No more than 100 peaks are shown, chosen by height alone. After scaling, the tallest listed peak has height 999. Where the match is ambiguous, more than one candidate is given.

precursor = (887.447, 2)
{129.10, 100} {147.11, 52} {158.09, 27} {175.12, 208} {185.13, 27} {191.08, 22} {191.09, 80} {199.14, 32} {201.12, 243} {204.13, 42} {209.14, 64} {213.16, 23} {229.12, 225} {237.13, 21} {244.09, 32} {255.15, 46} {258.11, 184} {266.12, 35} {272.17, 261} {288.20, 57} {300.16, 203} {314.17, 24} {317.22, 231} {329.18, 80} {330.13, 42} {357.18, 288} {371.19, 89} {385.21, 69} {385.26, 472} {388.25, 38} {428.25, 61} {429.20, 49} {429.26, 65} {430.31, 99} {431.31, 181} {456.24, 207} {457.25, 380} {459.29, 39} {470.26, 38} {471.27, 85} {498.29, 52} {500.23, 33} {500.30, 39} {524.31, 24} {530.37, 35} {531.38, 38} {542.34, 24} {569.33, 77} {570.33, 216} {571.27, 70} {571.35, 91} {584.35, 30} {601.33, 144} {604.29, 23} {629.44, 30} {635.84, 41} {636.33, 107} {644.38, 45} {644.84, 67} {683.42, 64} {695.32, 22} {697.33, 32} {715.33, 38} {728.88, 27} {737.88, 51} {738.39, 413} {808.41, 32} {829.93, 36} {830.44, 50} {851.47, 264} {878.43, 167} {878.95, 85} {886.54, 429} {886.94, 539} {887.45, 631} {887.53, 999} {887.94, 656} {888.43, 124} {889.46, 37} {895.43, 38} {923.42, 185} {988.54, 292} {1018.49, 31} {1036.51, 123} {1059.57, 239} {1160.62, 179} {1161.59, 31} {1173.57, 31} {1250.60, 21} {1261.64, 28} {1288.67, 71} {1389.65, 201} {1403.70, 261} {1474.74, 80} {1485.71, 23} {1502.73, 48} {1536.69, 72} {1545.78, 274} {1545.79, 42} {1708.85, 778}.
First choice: DIAADQTAHLHTDIPR
Chance of being right: 99%
Other possibilities: none found
PTMs: none
Chemical formula: C75H120N24O26
Calculated mass: 1772.8806 Da
Matched intensity: 46%
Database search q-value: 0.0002
From protein: Membrane dipeptidase (Peptidase family M19) (SRIMR7_24930, A0ABY3Z503)
Organism: Streptomyces rimosus
Observed mass: 1772.879 Da
Peak labels:
* 175.12 = y1
* 272.17 = y2
* 385.26 = y3
* 601.33 = y5
* 738.39 = y6
* 851.47 = y7
* 988.54 = y8
* 1059.57 = y9
* 1160.62 = y10
* 1288.67 = y11
* 644.84 = y11^2
* 1403.70 = y12
* 1474.74 = y13
* 737.88 = y13^2
* 1545.78 = y14
* 829.93 = y15^2
* 229.12 = b2
* 300.16 = b3
* 371.19 = b4
* 715.33 = b7
* 923.42 = b9
* 1036.51 = b10
* 1173.57 = b11
* 1389.65 = b13
* 695.32 = b13^2
* 1502.73 = b14
* 158.09 = y1-NH3
* 255.15 = y2-NH3
* 635.84 = y11-H2O^2
* 636.33 = y11-NH3^2
* 728.88 = y13-H2O^2
* 697.33 = b7-H2O
* 1018.49 = b10-H2O
* 1485.71 = b14-NH3
* 201.12 = a2
* 895.43 = a9
* 878.43 = p-H2O^2
* 887.45 = p^2
* 185.13 = IA internal
* 244.09 = DQ internal
* 258.11 = AAD internal
* 830.44 = y15^2 13C

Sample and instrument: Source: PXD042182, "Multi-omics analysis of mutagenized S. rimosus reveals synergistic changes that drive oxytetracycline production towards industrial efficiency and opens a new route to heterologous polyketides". In terms of species, the sample is from Streptomyces rimosus subsp. rimosus. Sample details: material: cells. Digest: trypsin. Acquisition instrument: Q Exactive HF. The peak lists were processed by MaxQuant, which moves fragments of known charge to their 1+ m/z.